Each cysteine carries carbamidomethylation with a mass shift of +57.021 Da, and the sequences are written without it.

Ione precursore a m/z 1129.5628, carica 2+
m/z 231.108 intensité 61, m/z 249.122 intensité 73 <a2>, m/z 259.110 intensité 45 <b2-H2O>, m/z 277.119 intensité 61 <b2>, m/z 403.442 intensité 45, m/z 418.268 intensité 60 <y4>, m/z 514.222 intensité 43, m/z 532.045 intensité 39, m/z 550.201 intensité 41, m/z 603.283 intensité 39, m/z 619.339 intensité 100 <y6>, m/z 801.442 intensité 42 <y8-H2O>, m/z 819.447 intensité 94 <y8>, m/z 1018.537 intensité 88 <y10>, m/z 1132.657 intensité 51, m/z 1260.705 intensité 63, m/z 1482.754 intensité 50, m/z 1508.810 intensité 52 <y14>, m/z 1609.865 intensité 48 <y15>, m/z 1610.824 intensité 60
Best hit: EFESGVTTFEIAQSISNSLAK
Estimated confidence: 90%
Modifications: none
Molecular formula: C99H156N24O36
Calculated mass: 2257.1114 Da
Mass error: -0.2 ppm
Share of listed intensity explained: 57%
Bonds covered: 7 of 20
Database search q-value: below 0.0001
Source protein: Threonine--tRNA ligase (thrS, Q97PI4)
Protein positions: 13-33
Measured neutral mass: 2257.111 Da
Order not fixed by the main ion series: E1-F2, E3-V6, T8-I11, A12-Q13, S14-I15, S16-N17, S18-K21

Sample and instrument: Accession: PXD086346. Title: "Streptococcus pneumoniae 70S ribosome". Sample origin: Streptococcus pneumoniae TIGR4. Recorded for this sample: strain: TIGR4; material: purified 70S ribosome; genotype: wild type; extract: in-gel trypsin digest, three gel slices. The protease here was trypsin. Tandem mass spectra were obtained on Q Exactive HF.